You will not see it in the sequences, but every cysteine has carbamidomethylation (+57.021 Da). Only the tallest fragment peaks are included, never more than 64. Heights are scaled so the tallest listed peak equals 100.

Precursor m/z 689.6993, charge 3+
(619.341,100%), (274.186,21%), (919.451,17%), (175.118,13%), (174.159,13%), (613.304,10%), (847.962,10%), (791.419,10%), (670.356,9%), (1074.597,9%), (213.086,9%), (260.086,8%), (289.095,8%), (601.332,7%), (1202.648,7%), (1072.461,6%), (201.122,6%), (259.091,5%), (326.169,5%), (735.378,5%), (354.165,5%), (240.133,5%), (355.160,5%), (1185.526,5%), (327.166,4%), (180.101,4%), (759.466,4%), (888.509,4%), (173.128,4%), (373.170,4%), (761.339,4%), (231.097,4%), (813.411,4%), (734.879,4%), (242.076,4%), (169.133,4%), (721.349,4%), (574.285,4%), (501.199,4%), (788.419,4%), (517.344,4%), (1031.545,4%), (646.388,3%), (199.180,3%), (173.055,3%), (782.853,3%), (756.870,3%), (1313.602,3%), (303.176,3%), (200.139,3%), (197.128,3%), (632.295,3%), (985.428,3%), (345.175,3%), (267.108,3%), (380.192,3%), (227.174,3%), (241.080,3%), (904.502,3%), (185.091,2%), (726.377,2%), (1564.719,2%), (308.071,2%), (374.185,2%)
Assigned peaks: y1 at 175.118, y4 at 517.344, y5 at 646.388, y6 at 759.466, y7 at 888.509, y8 at 1074.597, y9 at 1202.648, y10²⁺ at 670.356, y11²⁺ at 734.879, y12²⁺ at 791.419, y13²⁺ at 847.962, y14²⁺ at 904.502, b2 at 173.055, b3 at 260.086, b4 at 373.170, b3-H2O at 242.076, b4-H2O at 355.160, a4 at 345.175, internal IEH at 380.192, y11²⁺+i at 735.378
Interpretation: GDSLIIEHQWELEKLTR (confidence 99%)
Calculated mass: 2066.0797 Da
Bond coverage: 13 of 16
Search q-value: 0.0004
Order not shown by the fragments: G1-D2, K14-T16

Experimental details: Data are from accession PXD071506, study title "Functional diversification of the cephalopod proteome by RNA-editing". Species listed for the study: Homo sapiens and Doryteuthis pealeii. Cleaved with trypsin. Recorded with HCD fragmentation (instrument: Orbitrap Exploris 480).